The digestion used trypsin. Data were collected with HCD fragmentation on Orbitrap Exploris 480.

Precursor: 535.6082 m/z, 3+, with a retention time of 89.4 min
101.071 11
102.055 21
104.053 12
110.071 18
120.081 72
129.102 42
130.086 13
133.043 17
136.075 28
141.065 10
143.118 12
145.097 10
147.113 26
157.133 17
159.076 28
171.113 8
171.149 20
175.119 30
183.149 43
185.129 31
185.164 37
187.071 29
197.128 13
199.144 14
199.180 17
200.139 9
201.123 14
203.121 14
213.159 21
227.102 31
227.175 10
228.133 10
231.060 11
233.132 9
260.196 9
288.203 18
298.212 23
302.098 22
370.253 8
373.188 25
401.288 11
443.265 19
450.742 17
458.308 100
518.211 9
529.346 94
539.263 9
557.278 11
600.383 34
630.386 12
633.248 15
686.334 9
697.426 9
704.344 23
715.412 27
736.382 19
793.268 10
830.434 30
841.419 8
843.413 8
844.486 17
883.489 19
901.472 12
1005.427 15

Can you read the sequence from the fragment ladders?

The precursor, m/z 535.6082 with charge state 3+, has neutral mass 1603.803 Da.

From a start of water plus a proton (19.018), the y ions read from the C-terminal end:
y1 175.119: +156.101 = R
y2 288.203: +113.084 = L/I
y3 401.288: +113.085 = L/I
y4 458.308: +57.020 = G
y5 529.346: +71.038 = A
y6 600.383: +71.037 = A
y7 715.412: +115.029 = D
y8 830.434: +115.022 = D
y9 901.472: +71.038 = A
Spacing between the final y ion and MH+: 703.34 = an unread stretch

b ions, from the N-terminus, starting at a proton (1.007):
b2 213.159: +212.152 = perhaps L/I + V (order unknown)
b3 373.188: +160.029 = C(+57.02)
b5 557.278: +184.090 = perhaps P + S (order unknown)
b6 704.344: +147.066 = F
b(n) 1005.427: +301.083 = an unread stretch

These steps get as far as <212.152>C(cam)<184.090>FADDAAGLLR, leaving the gaps open. Any L could be I.

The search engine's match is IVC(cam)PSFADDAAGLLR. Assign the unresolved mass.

The gap of 212.152 is IV, calculated 212.152.
The gap of 184.090 is PS, calculated 184.085.
Its calculated mass is 1603.803 Da, and the precursor gives 1603.803.

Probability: 99%
Labelled peaks:
ion	m/z
imm. F	120.08
imm. C(cam)	133.04
internal GL-CO	143.12
internal AD-CO	159.08
internal GL	171.11
y1	175.12
a2	185.16
internal AD	187.07
internal LL-CO	199.18
b2	213.16
internal LL	227.18
internal DD	231.06
y2	288.20
internal ADD	302.10
b3	373.19
y3	401.29
y4	458.31
y5	529.35
b5-H2O	539.26
b5	557.28
y6	600.38
internal PSFADD	633.25
b6-H2O	686.33
b6	704.34
y7	715.41
y8	830.43
y9	901.47
b9	1005.43